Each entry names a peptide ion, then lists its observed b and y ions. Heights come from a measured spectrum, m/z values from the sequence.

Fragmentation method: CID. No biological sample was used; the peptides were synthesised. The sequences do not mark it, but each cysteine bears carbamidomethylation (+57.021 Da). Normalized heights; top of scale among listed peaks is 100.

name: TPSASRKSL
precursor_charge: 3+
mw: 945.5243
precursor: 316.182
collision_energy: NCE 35
mzs: [199.1077, 219.1339, 295.6847, 300.6586, 331.2032, 364.7061, 374.7192, 408.2221, 423.2456, 444.2089]
intensities: [7, 1, 17, 3, 2, 2, 53, 6, 100, 6]
assignment: ["b2+", "y2+", "y5++", "b6++", "y6++", "b7++", "y7++", "b8++", "y8++", "b5+"]

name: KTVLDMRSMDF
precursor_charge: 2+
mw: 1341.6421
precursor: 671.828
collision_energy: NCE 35
mzs: [230.1499, 281.1132, 329.2183, 442.3024, 466.2551, 499.1857, 507.7228, 531.7754, 557.3293, 589.2888, 655.2868, 688.3698, 786.3273, 844.4709, 901.3542, 931.5030, 1014.4383, 1062.5435, 1113.5067, 1177.5704, 1214.5544]
intensities: [3, 3, 2, 5, 1, 1, 1, 10, 30, 100, 7, 2, 58, 6, 35, 2, 28, 4, 32, 1, 45]
assignment: ["b2+", "y2+", "b3+", "b4+", "b8++", "y4+", "y8++", "b9++", "b5+", "b10++", "y5+", "b6+", "y6+", "b7+", "y7+", "b8+", "y8+", "b9+", "y9+", "b10+", "y10+"]

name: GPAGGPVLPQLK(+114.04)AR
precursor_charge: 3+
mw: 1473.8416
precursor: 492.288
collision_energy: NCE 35
mzs: [155.0815, 175.1190, 226.1186, 244.6506, 246.1561, 283.1401, 301.1927, 340.1616, 365.2219, 413.7483, 437.2143, 470.2903, 488.2939, 519.8246, 536.2827, 568.3510, 596.8617, 601.3780, 615.3537, 625.3724, 649.3668, 660.8909, 709.4174, 729.4366, 746.4196, 826.4894, 874.4781, 939.5734, 987.5622]
intensities: [4, 3, 13, 2, 6, 3, 4, 6, 1, 100, 2, 18, 5, 2, 22, 21, 12, 19, 6, 42, 49, 31, 1, 3, 2, 21, 7, 2, 1]
assignment: ["b2+", "y1+", "b3+", "y3++", "y2+", "b4+", "y4++", "b5+", "y5++", "y6++", "b6+", "y7++", "y3+", "y8++", "b7+", "y9++", "y10++", "y4+", "b12++", "y11++", "b8+", "y12++", "y13++", "y5+", "b9+", "y6+", "b10+", "y7+", "b11+"]

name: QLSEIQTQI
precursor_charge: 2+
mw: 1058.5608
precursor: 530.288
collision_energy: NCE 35
mzs: [242.1499, 260.1605, 329.1819, 361.2082, 458.2245, 489.2667, 571.3086, 602.3508, 699.3672, 800.4149, 818.4254, 928.4734]
intensities: [30, 70, 20, 70, 40, 50, 50, 10, 100, 40, 30, 90]
assignment: ["b2+", "y2+", "b3+", "y3+", "b4+", "y4+", "b5+", "y5+", "b6+", "b7+", "y7+", "b8+"]

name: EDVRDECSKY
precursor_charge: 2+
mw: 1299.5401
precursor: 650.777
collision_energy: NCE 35
mzs: [310.1761, 397.2082, 452.6769, 500.2463, 528.7426, 557.2388, 560.2404, 586.2560, 615.2733, 686.2814, 744.3159, 801.3083, 904.3465, 991.3785, 1119.4735]
intensities: [3, 2, 1, 4, 100, 3, 12, 5, 9, 4, 5, 2, 8, 17, 3]
assignment: ["y2+", "y3+", "b7++", "b4+", "y8++", "y4+", "b9++", "y9++", "b5+", "y5+", "b6+", "y6+", "b7+", "b8+", "b9+"]

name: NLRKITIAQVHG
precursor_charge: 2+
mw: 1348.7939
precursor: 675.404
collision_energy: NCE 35
mzs: [213.0982, 228.1343, 312.1666, 384.2354, 440.2252, 483.7902, 511.2623, 512.3303, 519.8246, 561.8408, 569.3588, 618.3828, 624.3464, 625.4144, 637.8882, 725.3940, 726.4621, 838.4781, 839.5461, 910.5833, 966.5731, 1038.6418, 1137.7102]
intensities: [10, 1, 3, 2, 2, 2, 13, 7, 2, 2, 6, 2, 39, 11, 100, 5, 4, 2, 12, 7, 3, 11, 45]
assignment: ["y2+", "b2+", "y3+", "b3+", "y4+", "y9++", "y5+", "b4+", "b9++", "y10++", "b10++", "y11++", "y6+", "b5+", "b11++", "y7+", "b6+", "y8+", "b7+", "b8+", "y9+", "b9+", "b10+"]

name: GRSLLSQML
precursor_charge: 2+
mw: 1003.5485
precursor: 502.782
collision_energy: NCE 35
mzs: [214.1299, 263.1424, 264.1686, 371.7140, 391.2010, 414.2459, 437.2342, 478.2330, 527.3300, 591.3171, 614.3621, 742.4206, 791.4332, 873.4611]
intensities: [2, 22, 2, 8, 10, 10, 100, 22, 37, 5, 11, 45, 2, 21]
assignment: ["b2+", "y2+", "b5++", "b7++", "y3+", "b4+", "b8++", "y4+", "b5+", "y5+", "b6+", "b7+", "y7+", "b8+"]

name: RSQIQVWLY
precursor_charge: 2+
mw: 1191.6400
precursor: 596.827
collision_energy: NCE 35
mzs: [182.0812, 295.1652, 449.7483, 481.2445, 485.2831, 506.2903, 580.3130, 613.3416, 708.3715, 712.4100, 898.4894, 1011.5734]
intensities: [3, 11, 19, 13, 3, 100, 4, 6, 2, 20, 26, 11]
assignment: ["y1+", "y2+", "b7++", "y3+", "b4+", "b8++", "y4+", "b5+", "y5+", "b6+", "b7+", "b8+"]

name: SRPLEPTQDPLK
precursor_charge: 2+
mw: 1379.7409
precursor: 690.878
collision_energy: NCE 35
mzs: [244.1404, 260.1969, 340.6899, 357.2496, 454.2773, 455.2431, 472.2766, 561.2829, 569.3112, 583.3198, 617.8250, 781.4203, 798.4356, 909.4789, 927.4782, 1024.5059, 1137.6150, 1234.6426]
intensities: [5, 2, 2, 42, 4, 1, 3, 4, 3, 25, 2, 6, 21, 8, 4, 100, 19, 11]
assignment: ["b2+", "y2+", "b6++", "y3+", "b4+", "b8++", "y4+", "b10++", "y10++", "b5+", "b11++", "b7+", "y7+", "b8+", "y8+", "b9+", "y10+", "b11+"]